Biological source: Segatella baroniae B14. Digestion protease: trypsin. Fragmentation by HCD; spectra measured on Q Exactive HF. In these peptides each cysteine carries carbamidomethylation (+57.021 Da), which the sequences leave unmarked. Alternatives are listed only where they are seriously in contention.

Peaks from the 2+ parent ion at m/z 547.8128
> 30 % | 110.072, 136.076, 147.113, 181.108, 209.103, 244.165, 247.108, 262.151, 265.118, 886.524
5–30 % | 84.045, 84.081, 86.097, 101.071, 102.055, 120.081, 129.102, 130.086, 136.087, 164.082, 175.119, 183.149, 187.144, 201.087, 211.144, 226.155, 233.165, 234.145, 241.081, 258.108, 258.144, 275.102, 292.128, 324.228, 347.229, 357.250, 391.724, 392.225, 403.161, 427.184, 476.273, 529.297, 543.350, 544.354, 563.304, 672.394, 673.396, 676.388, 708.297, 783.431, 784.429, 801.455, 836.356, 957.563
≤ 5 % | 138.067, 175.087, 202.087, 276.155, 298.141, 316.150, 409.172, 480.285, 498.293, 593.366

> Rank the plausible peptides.
HAPIISSLEK
Reliability: 99%

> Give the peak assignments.
imm E-H2O 84.05; imm K-NH3 84.08; imm L/I 86.10; imm E 102.06; imm H 110.07; y1-H2O 129.10; y1-NH3 130.09; y1 147.11; a2 181.11; b2 209.10; y2-H2O 258.14; y2 276.16; internal PII 324.23; y4 476.27; internal PIISS 498.29; y5 563.30; y6 676.39; b8-H2O 801.46; y8 886.52; y9 957.56

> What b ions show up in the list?
b2.